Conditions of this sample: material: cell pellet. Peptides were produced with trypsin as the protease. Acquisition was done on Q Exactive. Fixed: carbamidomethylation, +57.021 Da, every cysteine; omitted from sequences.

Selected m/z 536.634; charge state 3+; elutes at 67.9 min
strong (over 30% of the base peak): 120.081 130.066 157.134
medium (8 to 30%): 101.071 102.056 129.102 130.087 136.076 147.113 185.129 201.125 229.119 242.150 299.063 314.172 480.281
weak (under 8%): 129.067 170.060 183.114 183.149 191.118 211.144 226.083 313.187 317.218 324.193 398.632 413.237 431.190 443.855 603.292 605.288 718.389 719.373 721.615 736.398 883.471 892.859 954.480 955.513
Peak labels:
- y1 +K, 147.11
- y3 +GI, 317.22
- y4 +Y, 480.28
- y6 +QQ, 736.40
- y7 +F, 883.47
- b2 +AI, 185.13
- b3 +E, 314.17
- b4 +V, 413.24
- y1-H2O, 129.10
- y1-NH3, 130.09
- y6-NH3, 719.37
- a2, 157.13
- internal EV-CO, 201.13
- internal EV, 229.12
- internal LQ, 242.15
- internal LQA, 313.19
- immonium Q, 101.07
- immonium E, 102.06
- immonium F, 120.08
- immonium Y, 136.08
Shortlist:
- AIEVLQAFQQYGIK (confidence 0.99)
Calculated mass: 1606.8719 Da; Bonds covered: 8 of 13; Protein: Tetratricopeptide repeat protein (HMPREF9195_00105, A0AA87NNY9)